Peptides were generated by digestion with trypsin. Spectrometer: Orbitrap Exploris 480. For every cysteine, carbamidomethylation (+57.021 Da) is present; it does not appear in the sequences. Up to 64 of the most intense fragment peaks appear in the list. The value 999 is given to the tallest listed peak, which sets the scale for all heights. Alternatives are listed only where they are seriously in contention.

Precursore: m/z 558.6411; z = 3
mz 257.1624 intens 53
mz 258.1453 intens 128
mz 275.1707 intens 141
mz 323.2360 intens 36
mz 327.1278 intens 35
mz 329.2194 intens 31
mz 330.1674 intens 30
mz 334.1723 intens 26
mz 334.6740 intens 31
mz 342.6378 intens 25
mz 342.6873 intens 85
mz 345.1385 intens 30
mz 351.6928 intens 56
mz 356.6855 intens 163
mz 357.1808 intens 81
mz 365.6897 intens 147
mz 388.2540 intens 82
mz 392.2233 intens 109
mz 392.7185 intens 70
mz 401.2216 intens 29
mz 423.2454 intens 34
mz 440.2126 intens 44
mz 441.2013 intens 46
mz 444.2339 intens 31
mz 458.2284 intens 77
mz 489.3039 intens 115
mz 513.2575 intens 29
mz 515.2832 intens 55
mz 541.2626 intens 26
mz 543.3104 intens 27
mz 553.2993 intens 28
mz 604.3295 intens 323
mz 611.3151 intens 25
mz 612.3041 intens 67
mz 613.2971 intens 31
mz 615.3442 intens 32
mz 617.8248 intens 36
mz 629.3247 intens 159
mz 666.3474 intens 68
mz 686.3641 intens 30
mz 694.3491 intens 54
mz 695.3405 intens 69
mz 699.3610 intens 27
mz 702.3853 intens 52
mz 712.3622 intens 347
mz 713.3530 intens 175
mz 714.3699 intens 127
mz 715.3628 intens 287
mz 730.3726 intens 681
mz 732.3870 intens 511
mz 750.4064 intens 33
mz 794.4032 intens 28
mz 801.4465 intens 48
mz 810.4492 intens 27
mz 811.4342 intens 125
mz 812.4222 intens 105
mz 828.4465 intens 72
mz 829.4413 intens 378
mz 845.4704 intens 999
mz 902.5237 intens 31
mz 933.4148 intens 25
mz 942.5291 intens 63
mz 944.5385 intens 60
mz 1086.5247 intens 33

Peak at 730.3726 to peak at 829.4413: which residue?
The gap is 99.0687, which matches valine (V), residue mass 99.0684.

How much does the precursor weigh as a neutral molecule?
1672.901 Da, found by subtracting 1.00728 from the m/z and multiplying the difference by 3.

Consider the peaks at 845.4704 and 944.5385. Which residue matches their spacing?
For a gap of 99.0681, the match is valine (V), with residue mass 99.0684.

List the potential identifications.
#1 KSLEGNTVLQDTLQK | 99%

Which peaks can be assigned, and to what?
275.17: y2, 388.25: y3, 489.30: y4, 604.33: y5, 732.39: y6, 845.47: y7, 423.25: y7 2+, 944.54: y8, 329.22: b3, 515.28: b5, 258.15: b5 2+, 629.32: b6, 730.37: b7, 365.69: b7 2+, 829.44: b8, 942.53: b9, 257.16: y2-H2O, 714.37: y6-H2O, 715.36: y6-NH3, 828.45: y7-NH3, 611.32: b6-H2O, 612.30: b6-NH3, 712.36: b7-H2O, 713.35: b7-NH3, 356.69: b7-H2O 2+, 357.18: b7-NH3 2+, 811.43: b8-H2O, 812.42: b8-NH3, 801.45: a8, 327.13: int. QDT-H2O, 330.17: int. SLE, 345.14: int. QDT

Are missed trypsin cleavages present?
1, on the C-terminal side of K1.